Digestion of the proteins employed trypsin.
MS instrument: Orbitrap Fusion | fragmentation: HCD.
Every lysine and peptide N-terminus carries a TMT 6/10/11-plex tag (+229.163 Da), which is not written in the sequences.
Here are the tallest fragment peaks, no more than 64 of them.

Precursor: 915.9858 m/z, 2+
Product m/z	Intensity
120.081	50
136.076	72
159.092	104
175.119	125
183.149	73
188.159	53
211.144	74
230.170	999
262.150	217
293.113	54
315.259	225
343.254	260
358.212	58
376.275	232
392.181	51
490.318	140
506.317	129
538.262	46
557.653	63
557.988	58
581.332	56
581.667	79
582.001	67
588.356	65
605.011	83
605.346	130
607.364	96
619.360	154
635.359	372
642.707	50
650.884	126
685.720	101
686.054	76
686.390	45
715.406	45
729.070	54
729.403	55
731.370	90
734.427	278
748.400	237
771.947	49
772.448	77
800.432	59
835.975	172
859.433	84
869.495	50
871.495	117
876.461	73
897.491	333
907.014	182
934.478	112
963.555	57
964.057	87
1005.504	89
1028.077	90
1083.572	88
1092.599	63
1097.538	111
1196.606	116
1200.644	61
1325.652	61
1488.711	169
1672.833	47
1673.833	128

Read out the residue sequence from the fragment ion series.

Precursor: m/z 915.9858; charge: 2+; neutral mass: 1829.957 Da.

y ladder (C-terminus first), start = water + proton (19.018):
y1 175.119: +156.101 = R
y2 262.150: +87.031 = S
y4 538.262: +276.112 = maybe E + F; order not shown
y6 748.400: +210.138 = maybe L/I + P; order not shown
y7 934.478: +186.078 = W
y8 1097.538: +163.060 = Y
y9 1196.606: +99.068 = V
y10 1325.652: +129.046 = E
y11 1488.711: +163.059 = Y
Taking the last y ion from MH+ leaves 342.25 = L/I with the terminal +229.16

b series | from N-terminus | start H+ (1.007):
b1 343.254: +342.247 = L/I with the terminal +229.16
b2 506.317: +163.063 = Y
b3 635.359: +129.042 = E
b4 734.427: +99.068 = V
b5 897.491: +163.064 = Y
b6 1083.572: +186.081 = W

Combined: LYEVYW[gap 210.138][gap 276.112]SR. These steps give only the mass of each gap. L stands for leucine or isoleucine, which have the same mass.

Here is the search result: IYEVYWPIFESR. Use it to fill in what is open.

- PI: calculated 210.137, observed 210.138
- FE: calculated 276.111, observed 276.112
The peptide's calculated mass is 1829.956 Da.

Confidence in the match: 99%
Assigned peaks: 175.119 [y1], 262.150 [y2], 538.262 [y4], 748.400 [y6], 934.478 [y7], 1097.538 [y8], 1196.606 [y9], 1325.652 [y10], 1488.711 [y11], 343.254 [b1], 506.317 [b2], 635.359 [b3], 734.427 [b4], 897.491 [b5], 1083.572 [b6], 731.370 [y6-NH3], 315.259 [a1], 607.364 [a3], 869.495 [a5], 183.149 [int(PI-CO)], 211.144 [int(PI)], 293.113 [int(YE)], 358.212 [int(PIF)], 392.181 [int(YEV)], 120.081 [immonium F], 136.076 [immonium Y], 159.092 [immonium W], 230.170 [whole tag]